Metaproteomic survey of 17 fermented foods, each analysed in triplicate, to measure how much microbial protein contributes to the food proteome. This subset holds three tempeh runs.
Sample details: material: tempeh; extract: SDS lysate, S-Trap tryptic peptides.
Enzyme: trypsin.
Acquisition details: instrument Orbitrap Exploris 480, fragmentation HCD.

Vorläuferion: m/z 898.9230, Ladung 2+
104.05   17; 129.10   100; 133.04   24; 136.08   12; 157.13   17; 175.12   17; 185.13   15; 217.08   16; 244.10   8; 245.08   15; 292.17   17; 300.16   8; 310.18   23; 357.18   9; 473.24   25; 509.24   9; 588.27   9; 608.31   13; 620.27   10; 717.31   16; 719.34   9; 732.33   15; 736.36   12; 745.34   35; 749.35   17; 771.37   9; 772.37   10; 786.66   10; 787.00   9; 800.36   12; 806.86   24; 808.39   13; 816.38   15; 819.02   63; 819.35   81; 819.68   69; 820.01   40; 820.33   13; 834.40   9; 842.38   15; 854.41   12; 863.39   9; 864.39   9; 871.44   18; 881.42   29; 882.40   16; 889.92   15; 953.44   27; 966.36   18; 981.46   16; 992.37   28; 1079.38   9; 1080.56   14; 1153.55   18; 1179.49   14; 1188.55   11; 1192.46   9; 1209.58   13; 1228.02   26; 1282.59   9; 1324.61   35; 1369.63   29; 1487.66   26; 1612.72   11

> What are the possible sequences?
LADGASESLHVEDYKY
Chance of being right: 99%

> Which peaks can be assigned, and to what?
| m/z | ion |
|---|---|
| 1324.61 | b13 |
| 1369.63 | y11 |
| 953.44 | y7 |
| 1487.66 | b14 |
| 473.24 | y3 |
| 806.86 | y14^2 |
| 310.18 | y2 |
| 1153.55 | y9 |
| 749.35 | y13^2 |
| 292.17 | y2-18 |
| 157.13 | a2 |
| 717.31 | y5 |
| 981.46 | b10 |
| 889.92 | parent-18^2 |
| 185.13 | b2 |
| 816.38 | y6 |
| 842.38 | y15^2 |
| 808.39 | b15^2 |
| 1209.58 | b12 |
| 136.08 | imm. Y |
| 1612.72 | y14 |
| 1282.59 | y10 |
| 588.27 | y4 |
| 357.18 | b4 |
| 244.10 | int ADG |
| 300.16 | b3 |

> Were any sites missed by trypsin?
1 altogether: after K15.

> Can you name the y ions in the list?
y2, y3, y4, y5, y6, y7, y9, y10, y11, y13, y14 and y15.

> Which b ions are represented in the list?
b2, b3, b4, b10, b12, b13, b14 and b15.

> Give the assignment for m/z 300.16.
mz=300.16; ion=b3; description=the first 3 residues (LAD), charge 1+